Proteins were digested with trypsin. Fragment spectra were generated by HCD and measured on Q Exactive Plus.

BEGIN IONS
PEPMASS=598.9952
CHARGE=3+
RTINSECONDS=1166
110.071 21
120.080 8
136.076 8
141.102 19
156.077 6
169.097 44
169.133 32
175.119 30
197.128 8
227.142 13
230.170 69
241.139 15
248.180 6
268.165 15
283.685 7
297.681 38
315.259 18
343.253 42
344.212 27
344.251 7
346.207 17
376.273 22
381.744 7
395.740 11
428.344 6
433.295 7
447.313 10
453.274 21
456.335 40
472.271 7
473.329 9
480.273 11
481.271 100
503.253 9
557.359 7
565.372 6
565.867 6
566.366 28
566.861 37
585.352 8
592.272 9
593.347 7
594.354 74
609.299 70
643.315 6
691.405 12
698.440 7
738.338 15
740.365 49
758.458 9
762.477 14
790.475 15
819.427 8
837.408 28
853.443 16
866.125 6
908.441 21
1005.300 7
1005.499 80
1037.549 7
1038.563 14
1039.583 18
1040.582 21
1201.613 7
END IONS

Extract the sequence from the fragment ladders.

From precursor m/z 598.9952 and charge 3+, the neutral mass comes to 1793.964 Da.

The y-ion series, read from the C-terminus, with a start of 19.018 (water plus a proton):
y1 175.119: +156.101 = R
y 609.299: +434.180 = a gap, not read here
y 738.338: +129.039 = E
y 837.408: +99.070 = V
y 908.441: +71.033 = A
y 1005.499: +97.058 = P
y 1201.613: +196.114 = a gap (could be P + V, in either order)
MH+ exceeds the last y ion by 593.36, corresponding to a gap, not read here

Here is the b series, read from the N-terminus and starting from a proton (1.007):
b1 344.212: +343.205 = N with the terminal +229.16
b2 481.271: +137.059 = H
b3 594.354: +113.083 = L/I
b4 691.405: +97.051 = P
b5 790.475: +99.070 = V

Partial sequence: [TMT6plex]-NHLPVPAVE<gap 434.180>R. Leu and Ile weigh the same, so both are written L.

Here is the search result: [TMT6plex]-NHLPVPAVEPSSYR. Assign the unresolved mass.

434.180: PSSY, 434.180 by calculation
The whole peptide comes to 1793.963 Da, against 1793.964 measured.

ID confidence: 99%
What each peak is:
  175.119 y1 +R
  609.299 y5
  738.338 y6 +E
  837.408 y7 +V
  908.441 y8 +A
  1005.499 y9 +P
  503.253 y9 2+
  1201.613 y11 +PV
  344.212 b1 +[TMT6plex]-N
  481.271 b2 +H
  241.139 b2 2+
  594.354 b3 +L
  297.681 b3 2+
  691.405 b4 +P
  346.207 b4 2+
  790.475 b5 +V
  395.740 b5 2+
  592.272 y5-NH3
  453.274 a2
  566.366 a3
  762.477 a5
  141.102 int(PA-CO)
  169.097 int(PA)
  169.133 int(PV-CO)
  197.128 int(PV)
  268.165 int(VPA)
  110.071 immonium H
  136.076 immonium Y
  230.170 cleaved tag